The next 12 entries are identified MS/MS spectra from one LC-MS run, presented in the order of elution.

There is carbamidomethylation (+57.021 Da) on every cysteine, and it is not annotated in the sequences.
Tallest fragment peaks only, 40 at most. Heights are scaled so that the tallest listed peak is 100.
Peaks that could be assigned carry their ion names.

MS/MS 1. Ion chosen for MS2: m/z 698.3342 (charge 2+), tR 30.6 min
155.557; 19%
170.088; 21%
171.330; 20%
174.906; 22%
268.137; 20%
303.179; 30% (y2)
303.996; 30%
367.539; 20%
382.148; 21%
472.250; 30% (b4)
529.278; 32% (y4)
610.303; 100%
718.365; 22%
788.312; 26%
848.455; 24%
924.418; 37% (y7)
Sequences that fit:
1. RLSDEHEPEQR, 90%

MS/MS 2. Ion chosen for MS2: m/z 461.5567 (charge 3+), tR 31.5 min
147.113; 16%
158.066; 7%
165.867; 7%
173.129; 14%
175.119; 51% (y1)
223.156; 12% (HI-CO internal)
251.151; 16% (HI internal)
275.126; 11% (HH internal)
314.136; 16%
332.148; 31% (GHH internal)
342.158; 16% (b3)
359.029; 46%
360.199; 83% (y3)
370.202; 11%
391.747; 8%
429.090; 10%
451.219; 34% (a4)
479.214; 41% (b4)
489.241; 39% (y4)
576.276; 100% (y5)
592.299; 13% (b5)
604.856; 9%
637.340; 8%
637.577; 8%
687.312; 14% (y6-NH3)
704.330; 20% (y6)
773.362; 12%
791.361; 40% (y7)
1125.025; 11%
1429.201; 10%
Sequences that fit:
1. FGHHISQSEGQR, 99%

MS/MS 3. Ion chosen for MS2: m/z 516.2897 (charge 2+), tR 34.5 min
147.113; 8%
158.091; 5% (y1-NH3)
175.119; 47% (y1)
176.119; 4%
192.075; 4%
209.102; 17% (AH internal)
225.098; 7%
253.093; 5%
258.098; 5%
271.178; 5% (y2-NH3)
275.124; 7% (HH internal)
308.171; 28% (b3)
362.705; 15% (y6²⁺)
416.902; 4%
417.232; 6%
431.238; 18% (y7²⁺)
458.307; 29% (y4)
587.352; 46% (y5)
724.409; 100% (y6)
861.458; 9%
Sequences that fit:
1. VAHHEGLIR, 99%

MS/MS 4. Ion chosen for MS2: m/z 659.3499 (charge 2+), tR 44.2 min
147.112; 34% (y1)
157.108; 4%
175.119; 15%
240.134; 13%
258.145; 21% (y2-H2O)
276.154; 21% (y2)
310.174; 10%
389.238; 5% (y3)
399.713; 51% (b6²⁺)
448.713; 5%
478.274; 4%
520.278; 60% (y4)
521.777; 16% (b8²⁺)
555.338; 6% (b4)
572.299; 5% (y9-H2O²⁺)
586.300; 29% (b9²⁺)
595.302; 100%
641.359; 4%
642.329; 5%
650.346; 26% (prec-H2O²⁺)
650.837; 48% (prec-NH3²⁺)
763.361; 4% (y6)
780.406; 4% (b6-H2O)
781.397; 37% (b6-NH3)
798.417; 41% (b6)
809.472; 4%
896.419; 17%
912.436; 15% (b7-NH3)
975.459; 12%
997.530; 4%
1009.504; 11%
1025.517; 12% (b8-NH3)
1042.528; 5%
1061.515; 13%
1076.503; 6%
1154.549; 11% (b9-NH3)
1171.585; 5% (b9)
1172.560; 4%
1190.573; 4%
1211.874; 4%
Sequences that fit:
1. RRIEQDMLEK, 99%

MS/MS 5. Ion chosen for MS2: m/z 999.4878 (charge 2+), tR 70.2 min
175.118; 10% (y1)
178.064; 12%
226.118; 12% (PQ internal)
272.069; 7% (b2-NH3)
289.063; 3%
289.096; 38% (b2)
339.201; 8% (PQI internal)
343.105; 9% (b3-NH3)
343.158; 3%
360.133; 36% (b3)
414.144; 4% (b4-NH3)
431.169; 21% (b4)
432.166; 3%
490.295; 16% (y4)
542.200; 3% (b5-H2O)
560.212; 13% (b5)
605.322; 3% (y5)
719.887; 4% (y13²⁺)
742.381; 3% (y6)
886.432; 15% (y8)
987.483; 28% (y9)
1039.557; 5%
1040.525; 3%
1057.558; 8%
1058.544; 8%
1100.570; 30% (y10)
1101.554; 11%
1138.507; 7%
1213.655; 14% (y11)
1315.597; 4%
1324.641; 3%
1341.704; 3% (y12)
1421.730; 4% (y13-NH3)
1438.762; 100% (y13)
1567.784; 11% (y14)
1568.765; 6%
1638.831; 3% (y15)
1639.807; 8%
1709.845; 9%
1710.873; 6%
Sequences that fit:
1. CQAAEPQIITGSHDTTIR, 99%

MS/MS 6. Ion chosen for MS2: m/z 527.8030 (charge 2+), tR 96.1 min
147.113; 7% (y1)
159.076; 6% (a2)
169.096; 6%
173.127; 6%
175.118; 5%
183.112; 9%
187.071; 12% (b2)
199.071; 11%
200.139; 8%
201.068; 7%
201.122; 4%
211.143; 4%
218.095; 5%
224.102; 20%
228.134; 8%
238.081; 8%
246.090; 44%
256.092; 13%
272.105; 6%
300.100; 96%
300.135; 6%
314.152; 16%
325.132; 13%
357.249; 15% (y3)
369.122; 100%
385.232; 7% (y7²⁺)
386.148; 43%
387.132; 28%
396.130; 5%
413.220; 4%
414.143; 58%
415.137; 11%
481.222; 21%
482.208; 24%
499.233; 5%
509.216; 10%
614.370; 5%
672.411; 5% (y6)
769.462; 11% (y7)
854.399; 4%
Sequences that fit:
1. GEVPAMLPLK, 90%

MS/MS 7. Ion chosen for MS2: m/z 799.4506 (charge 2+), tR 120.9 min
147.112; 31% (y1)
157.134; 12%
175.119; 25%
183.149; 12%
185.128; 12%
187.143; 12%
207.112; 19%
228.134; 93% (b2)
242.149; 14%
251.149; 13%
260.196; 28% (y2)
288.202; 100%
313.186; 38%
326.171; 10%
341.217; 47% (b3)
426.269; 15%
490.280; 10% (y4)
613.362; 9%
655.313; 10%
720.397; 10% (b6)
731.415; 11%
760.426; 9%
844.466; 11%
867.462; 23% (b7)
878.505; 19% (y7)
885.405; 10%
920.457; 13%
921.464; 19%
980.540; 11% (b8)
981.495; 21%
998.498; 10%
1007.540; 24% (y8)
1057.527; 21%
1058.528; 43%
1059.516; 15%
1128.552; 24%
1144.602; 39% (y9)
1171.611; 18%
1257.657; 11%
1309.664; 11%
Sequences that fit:
1. LNLLHEFLQTEIK, 99%

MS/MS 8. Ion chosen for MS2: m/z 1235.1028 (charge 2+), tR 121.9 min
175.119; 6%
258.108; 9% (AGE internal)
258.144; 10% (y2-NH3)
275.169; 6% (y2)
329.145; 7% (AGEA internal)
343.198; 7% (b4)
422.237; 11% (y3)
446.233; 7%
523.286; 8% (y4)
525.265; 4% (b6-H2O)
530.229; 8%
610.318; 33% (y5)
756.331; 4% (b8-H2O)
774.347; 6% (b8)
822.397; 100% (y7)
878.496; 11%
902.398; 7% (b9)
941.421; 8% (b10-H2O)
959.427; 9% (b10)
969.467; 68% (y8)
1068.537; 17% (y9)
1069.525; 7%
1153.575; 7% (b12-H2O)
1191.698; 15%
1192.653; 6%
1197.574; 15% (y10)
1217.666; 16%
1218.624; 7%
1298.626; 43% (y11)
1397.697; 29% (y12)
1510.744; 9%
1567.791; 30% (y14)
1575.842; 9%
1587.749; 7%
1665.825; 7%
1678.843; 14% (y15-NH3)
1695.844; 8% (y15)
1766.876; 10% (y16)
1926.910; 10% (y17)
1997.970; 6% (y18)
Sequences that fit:
1. LTAGEACAQGLVTEVFPDSTFQK, 99%

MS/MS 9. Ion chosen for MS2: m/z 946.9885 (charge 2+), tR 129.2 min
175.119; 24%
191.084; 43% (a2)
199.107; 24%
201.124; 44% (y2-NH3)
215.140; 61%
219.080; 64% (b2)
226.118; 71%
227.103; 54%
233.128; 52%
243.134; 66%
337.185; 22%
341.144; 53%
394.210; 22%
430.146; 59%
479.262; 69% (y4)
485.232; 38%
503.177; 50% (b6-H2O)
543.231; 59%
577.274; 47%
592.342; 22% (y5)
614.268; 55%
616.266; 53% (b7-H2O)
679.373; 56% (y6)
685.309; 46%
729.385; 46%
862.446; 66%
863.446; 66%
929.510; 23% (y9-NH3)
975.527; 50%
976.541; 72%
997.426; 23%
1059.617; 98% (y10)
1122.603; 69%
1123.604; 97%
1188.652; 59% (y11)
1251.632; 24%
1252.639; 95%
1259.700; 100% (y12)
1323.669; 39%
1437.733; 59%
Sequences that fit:
1. SMMGGGLAEIPGLSINFAK, 90%

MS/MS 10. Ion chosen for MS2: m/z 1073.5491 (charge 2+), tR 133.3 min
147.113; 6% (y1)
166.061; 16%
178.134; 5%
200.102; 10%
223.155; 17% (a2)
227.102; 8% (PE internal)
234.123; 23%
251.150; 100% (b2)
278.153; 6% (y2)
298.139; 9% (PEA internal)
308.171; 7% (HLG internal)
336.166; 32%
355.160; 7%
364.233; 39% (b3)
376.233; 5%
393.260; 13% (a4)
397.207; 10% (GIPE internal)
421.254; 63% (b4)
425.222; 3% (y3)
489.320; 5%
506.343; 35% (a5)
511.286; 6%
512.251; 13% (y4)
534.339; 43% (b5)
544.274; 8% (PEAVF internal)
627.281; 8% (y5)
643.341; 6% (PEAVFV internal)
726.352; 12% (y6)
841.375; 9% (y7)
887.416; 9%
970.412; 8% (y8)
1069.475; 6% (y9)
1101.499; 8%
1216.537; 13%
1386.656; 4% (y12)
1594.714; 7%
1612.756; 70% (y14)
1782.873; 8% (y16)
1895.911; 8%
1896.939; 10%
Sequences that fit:
1. LHLGIPEAVFVEDVDSFMK, 99%

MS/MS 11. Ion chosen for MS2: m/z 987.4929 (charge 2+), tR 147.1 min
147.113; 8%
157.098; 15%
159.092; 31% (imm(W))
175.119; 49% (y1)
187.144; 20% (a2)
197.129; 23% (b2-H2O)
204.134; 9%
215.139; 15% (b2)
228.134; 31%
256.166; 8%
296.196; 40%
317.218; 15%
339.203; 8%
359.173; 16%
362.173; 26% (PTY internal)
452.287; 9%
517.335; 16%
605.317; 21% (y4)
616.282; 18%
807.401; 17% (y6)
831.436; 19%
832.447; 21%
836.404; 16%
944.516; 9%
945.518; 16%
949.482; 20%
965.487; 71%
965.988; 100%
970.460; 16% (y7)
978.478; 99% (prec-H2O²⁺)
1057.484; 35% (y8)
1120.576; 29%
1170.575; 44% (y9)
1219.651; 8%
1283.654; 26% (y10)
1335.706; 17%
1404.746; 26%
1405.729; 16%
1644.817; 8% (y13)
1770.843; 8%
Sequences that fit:
1. TLDPTYILSYMAPWFR, 99%

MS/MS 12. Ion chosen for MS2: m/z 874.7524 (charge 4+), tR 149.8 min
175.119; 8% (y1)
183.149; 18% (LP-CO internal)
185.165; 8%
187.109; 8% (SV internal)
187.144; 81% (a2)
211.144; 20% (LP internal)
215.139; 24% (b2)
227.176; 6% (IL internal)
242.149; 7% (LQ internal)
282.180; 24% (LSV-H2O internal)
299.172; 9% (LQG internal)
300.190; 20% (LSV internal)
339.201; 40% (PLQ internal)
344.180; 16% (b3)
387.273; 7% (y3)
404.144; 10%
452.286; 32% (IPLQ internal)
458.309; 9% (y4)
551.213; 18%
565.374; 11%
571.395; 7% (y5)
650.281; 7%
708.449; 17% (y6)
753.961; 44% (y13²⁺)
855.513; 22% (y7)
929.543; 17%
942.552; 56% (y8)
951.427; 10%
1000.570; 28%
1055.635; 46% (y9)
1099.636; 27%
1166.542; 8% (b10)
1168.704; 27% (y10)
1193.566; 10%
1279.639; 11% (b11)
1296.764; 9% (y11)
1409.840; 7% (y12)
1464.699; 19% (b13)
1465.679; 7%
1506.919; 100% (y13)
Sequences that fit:
1. TIELPHTVDCLQGILSVIPLQLLSFHLAVLR, 99%

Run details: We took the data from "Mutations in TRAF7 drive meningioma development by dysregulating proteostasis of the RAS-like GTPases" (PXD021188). Sample origin: Homo sapiens. Tryptic digests of meningeal cells; about 3 µg peptides on an Ultimate 3000 RSLCnano with in-house C18 column and 140 min gradient, coupled to a Q Exactive HF; data-dependent top-16 acquisition, positive mode, HCD. The sample: material: primary meningeal cells; extract: tryptic digest, total proteome. Protease: trypsin. MS/MS acquired on Q Exactive HF.